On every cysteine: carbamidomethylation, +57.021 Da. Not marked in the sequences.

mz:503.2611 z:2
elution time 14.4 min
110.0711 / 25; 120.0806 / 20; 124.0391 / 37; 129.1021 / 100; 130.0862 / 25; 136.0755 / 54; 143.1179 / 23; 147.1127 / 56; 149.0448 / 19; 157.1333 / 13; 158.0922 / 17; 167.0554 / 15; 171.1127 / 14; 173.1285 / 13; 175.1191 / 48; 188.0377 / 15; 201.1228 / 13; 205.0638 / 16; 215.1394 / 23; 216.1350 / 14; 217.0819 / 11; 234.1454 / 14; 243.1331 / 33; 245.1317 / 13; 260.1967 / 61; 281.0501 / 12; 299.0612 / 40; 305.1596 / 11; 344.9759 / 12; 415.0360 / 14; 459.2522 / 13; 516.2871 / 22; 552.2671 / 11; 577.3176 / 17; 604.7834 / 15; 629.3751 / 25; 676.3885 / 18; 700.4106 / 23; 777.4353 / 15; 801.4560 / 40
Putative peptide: GM(ox)TALNAGVR
How sure: 0.99
Molecular formula: C40H72N14O14S | Calculated monoisotopic mass: 1004.5073 Da | Share of listed intensity explained: 19% | Bonds covered: 5 of 9 | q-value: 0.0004 | Observed mass: 1004.508 Da | Residues the ladder does not order: G1-M2, N6-V9
Fragment assignments: y1-NH3 = 158.09, y1 = 175.12, b2 = 205.06, y5 = 516.29, y6 = 629.38, y7 = 700.41, y8 = 801.46

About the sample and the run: Ex vivo fecal microbiota cultured with drugs; proteins trypsin-digested; label-free nanoLC-MS/MS on C18 tip column, 1 h gradient, Orbitrap Exploris 480, DDA top-15 HCD. Sample details: organism: human gut metagenome; material: feces (ex vivo cultured gut microbiota). The proteins underwent trypsin digestion. Setup: Orbitrap Exploris 480, HCD.